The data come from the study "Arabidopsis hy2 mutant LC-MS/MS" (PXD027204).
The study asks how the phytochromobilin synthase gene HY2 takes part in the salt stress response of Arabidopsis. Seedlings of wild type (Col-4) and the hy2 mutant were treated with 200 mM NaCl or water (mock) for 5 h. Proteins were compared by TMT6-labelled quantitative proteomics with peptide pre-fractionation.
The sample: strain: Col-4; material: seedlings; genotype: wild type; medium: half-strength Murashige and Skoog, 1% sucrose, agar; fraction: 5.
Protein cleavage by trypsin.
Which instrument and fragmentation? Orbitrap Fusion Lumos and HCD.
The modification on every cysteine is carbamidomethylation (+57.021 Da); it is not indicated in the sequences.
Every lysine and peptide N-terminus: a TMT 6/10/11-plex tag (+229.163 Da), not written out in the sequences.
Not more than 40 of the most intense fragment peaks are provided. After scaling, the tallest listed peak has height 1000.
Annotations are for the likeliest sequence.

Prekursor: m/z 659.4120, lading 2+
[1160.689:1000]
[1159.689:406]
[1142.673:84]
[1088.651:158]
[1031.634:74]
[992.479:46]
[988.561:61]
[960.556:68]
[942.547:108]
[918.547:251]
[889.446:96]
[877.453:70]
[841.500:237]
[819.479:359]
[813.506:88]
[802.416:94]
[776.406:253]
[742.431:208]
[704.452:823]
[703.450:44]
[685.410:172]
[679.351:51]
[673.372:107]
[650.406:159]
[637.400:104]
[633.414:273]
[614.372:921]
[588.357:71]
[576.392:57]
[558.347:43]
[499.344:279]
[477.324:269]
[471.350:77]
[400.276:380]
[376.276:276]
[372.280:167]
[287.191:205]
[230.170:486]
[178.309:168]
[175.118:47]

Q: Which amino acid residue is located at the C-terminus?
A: K = lysine.

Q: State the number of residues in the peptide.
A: 9 residues.

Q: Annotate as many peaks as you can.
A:
230.170 intact tag
287.191 b1
372.280 a2
376.276 y1
400.276 b2
471.350 a3
477.324 y2
499.344 b3
576.392 y3
614.372 b4
633.414 y4
650.406 prec-H2O++
685.410 b5
704.452 y5
742.431 b6
813.506 a7
819.479 y6
841.500 b7
918.547 y7
942.547 b8
1031.634 y8

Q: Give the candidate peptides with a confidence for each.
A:
  GLVDAGVTK (99%)

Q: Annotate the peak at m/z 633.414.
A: The ion y4 accounts for m/z 633.414: the last 4 residues (GVTK), charge 1+.

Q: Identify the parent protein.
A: Probable 2-oxoacid dependent dioxygenase (GSL-OH, Q9SKK4), residues 23 to 31 (other genes whose proteins hold it: 2).

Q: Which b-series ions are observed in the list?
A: b1, b2, b3, b4, b5, b6, b7 and b8.

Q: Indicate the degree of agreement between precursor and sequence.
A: theoretical_mz=659.4107; error=+1.9 ppm.